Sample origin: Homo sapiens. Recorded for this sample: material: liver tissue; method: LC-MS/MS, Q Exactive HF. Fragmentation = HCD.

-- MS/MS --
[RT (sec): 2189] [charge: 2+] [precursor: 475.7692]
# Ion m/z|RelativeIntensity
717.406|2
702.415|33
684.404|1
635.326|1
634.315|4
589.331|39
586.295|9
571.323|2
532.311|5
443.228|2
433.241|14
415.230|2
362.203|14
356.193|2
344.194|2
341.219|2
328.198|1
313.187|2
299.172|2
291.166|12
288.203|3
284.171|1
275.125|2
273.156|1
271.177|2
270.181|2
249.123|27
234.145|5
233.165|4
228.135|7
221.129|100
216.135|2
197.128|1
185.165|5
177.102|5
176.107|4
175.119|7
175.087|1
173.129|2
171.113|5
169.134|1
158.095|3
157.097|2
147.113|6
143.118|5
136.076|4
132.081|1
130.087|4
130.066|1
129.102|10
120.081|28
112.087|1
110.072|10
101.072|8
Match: TFIGVAAGSK
P(correct): 99%
Modifications: none
Chemical formula: C43H71N11O13
Calculated monoisotopic mass: 949.5233 Da
Error: +0.6 ppm
Intensity explained: 78%
Protein: All-trans-retinol dehydrogenase [NAD(+)] ADH4 (ADH4, P08319)
Residues: 296-305
Species: Homo sapiens
Residues the ladder does not order: T1-F2
Peak assignments:
a2 221.13
b6 589.33
y8 702.42
immonium F 120.08
b2 249.12
y5 433.24
b3 362.20
y3 291.17
y1-18 129.10
internal-GVA 228.14
y1 147.11
y6 532.31
internal-IG-28 143.12
internal-IG 171.11
y2 234.15
y1-17 130.09
internal-GVAA 299.17
internal-IGV 270.18
internal-GV 157.10
y5-18 415.23
b6-18 571.32
b3-18 344.19
y2-18 216.14
internal-IGVA 341.22
y8-18 684.40
y3-18 273.16